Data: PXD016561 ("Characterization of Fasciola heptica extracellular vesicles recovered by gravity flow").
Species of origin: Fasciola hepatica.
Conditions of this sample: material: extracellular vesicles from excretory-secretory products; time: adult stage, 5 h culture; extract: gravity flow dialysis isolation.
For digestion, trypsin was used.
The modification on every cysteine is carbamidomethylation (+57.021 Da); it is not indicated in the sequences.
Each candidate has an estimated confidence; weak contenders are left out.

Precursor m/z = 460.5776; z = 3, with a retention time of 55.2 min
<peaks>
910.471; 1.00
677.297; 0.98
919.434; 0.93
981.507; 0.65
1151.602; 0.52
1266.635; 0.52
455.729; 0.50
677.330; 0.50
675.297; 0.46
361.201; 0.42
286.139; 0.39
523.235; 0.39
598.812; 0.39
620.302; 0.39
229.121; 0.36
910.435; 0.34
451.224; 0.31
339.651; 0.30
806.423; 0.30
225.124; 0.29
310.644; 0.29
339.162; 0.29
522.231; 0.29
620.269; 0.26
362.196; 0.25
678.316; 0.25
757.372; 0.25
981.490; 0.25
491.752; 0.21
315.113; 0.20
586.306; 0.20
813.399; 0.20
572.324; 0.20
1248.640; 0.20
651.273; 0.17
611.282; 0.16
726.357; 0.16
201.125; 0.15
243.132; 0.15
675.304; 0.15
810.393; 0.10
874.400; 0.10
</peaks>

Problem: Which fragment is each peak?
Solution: 813.40 y7; 910.47 y8; 455.73 y8(2+); 981.51 y9; 1151.60 y11; 1266.64 y12; 229.12 b2; 286.14 b3; 1248.64 y12-18; 201.13 a2; 651.27 internal-PSDVHD

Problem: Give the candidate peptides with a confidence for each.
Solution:
#1 LDGLAPSDVHDLK (prob. 99%)

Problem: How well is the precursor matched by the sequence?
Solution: From the calculated m/z, 460.5770, an error of +1.2 ppm follows.

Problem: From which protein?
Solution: Glutathione S-transferase omega class (D915_001421, A0A4E0RYR4), residues 177 to 189; it is shared, with other genes numbering 1.

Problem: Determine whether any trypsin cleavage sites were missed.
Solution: No site was missed.